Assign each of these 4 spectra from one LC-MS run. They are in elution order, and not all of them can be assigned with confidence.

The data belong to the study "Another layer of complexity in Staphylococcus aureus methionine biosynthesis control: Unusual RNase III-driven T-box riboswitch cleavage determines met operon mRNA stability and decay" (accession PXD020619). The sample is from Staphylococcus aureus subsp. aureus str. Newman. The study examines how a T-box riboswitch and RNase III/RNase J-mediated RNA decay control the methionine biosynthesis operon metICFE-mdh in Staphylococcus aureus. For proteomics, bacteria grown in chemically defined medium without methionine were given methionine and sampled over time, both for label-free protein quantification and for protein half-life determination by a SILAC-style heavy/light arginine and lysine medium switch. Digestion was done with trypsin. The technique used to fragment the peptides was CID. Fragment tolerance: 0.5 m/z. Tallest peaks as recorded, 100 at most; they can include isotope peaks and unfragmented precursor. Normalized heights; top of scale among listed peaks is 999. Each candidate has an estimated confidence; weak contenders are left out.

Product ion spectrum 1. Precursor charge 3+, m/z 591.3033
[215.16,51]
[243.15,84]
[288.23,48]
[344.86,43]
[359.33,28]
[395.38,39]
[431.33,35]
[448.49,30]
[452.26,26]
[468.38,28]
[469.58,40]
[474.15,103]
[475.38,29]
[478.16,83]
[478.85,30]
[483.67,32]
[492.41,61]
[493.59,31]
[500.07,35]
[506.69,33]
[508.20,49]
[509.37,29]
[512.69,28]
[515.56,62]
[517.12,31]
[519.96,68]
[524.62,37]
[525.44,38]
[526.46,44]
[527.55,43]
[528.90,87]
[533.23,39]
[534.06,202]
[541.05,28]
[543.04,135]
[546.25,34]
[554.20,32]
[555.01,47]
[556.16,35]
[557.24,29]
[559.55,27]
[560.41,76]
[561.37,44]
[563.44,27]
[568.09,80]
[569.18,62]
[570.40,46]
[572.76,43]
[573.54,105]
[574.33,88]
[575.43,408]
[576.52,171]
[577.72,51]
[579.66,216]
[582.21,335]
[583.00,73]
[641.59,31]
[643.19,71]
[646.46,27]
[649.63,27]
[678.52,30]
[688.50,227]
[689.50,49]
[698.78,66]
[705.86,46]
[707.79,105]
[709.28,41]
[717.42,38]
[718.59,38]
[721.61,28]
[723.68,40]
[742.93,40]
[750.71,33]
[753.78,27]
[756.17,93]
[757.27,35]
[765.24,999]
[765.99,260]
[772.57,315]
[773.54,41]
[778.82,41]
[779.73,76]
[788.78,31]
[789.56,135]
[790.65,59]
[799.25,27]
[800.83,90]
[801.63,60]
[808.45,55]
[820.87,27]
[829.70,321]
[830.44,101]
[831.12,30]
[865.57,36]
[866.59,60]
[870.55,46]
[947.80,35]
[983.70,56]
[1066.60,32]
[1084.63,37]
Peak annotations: y3 at 359.33, b9-H2O 2+ at 534.06, b9 2+ at 543.04, y5 at 575.43, y5 iso1 at 576.52, y6 at 688.50, y6 iso1 at 689.50, b12 2+ at 707.79, y7 at 789.56, y7 iso1 at 790.65, b7 at 870.55, b9 at 1084.63
Ranking: {"[+57.0215]-FEIHGDNLTITDAIR": "50%", "FEIH[+57.0215]GDNLTITDAIR": "10%", "FEIHGD[+57.0215]NLTITDAIR": "5%", "something else": "35%"}

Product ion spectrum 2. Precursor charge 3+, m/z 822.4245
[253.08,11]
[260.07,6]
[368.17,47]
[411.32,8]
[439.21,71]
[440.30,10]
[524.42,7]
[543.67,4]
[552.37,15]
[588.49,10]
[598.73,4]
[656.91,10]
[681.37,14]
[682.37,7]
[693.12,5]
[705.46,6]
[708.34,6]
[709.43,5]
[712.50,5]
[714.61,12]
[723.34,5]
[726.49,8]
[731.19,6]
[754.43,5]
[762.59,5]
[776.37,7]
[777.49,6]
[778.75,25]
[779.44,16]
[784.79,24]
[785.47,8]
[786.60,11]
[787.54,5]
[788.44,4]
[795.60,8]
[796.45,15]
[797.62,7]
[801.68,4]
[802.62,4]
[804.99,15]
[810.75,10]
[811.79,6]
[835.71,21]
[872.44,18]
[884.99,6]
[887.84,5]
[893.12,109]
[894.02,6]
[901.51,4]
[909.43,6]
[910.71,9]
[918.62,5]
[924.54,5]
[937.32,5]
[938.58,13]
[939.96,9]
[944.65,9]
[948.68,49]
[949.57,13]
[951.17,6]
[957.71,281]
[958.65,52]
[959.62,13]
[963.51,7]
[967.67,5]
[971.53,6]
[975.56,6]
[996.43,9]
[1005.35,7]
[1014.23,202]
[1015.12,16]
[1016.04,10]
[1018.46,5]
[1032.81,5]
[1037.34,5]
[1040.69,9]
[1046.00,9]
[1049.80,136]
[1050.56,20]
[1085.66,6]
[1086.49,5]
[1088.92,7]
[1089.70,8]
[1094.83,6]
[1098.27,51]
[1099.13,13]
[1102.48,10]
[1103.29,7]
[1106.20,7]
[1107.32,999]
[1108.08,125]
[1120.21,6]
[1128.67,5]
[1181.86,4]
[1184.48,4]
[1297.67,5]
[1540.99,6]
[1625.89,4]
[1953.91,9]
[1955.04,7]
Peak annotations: b3 at 368.17, b4 at 439.21, b4 iso1 at 440.30, y13 2+ at 778.75, y14 2+ at 835.71, y15 2+ at 893.12, y16-H2O 2+ at 948.68, y16 2+ at 957.71, y17 2+ at 1014.23, y18 2+ at 1049.80, y19-H2O 2+ at 1098.27, y19 2+ at 1107.32
Ranking: {"[+26.0157]-LIDALEDLEDVQNVFHNVDLK": "40%", "something else": "60%"}

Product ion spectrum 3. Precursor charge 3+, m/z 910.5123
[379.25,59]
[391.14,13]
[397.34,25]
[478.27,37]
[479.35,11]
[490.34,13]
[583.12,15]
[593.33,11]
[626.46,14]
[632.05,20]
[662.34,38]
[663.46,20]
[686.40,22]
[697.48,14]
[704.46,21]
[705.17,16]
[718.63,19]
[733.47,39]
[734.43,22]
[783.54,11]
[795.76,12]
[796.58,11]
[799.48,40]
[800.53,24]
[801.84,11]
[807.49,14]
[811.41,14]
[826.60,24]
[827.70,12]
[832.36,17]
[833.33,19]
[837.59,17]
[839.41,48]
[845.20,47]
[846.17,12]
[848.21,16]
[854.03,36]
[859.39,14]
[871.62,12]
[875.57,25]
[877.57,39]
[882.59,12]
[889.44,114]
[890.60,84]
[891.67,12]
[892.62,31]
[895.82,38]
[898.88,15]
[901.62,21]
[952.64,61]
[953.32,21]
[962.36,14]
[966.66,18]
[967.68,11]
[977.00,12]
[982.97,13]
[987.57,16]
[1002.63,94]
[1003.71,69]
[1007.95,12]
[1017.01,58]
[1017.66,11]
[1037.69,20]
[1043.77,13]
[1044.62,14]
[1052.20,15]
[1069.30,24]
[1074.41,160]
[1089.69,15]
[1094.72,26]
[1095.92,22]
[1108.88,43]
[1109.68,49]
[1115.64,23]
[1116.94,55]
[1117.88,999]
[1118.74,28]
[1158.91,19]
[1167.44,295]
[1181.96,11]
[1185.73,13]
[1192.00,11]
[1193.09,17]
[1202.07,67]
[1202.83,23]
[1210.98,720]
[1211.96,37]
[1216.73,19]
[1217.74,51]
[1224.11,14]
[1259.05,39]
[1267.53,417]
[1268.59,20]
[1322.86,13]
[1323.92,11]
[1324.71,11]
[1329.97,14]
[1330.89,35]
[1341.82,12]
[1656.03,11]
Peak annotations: b4-H2O at 379.25, b4 at 397.34, b5-H2O at 478.27, b5-H2O iso1 at 479.35, b13 2+ at 704.46, b8 at 826.60, b8 iso1 at 827.70, b17-NH3 2+ at 889.44, y18 2+ at 952.64, y19 2+ at 1017.01, y10 at 1037.69, y20 2+ at 1074.41, y11 at 1094.72, y11 iso1 at 1095.92, y21 2+ at 1117.88, y22 2+ at 1167.44, y23 2+ at 1210.98, y24 2+ at 1267.53
Ranking: {"[+26.0157]-VAISVSNEIIEILIDGTVTHAVNAPK": "85%", "something else": "15%"}

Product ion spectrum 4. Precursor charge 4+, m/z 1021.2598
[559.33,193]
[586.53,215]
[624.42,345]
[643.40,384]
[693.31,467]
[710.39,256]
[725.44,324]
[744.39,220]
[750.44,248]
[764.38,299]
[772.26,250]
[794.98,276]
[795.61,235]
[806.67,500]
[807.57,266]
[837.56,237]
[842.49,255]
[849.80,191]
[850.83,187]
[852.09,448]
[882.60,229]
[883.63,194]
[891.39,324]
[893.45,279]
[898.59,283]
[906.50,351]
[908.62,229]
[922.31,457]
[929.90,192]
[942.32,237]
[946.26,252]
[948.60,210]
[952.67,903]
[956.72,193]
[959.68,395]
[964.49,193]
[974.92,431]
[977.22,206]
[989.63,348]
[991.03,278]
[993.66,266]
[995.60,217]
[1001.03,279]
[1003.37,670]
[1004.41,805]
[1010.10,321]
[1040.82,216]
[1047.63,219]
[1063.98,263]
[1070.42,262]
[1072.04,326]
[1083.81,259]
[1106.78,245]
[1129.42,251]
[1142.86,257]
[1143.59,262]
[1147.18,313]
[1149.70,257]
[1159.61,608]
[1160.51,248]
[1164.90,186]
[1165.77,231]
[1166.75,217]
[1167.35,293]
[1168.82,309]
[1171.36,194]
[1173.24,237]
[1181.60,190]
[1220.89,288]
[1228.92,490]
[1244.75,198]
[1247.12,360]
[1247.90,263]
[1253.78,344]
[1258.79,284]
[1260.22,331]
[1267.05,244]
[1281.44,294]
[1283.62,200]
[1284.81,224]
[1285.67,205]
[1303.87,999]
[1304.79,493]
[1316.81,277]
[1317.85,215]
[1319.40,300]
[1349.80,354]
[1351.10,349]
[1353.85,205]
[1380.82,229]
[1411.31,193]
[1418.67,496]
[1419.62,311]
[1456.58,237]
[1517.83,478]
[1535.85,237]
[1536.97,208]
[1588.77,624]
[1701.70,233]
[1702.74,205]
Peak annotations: -
Ranking: none found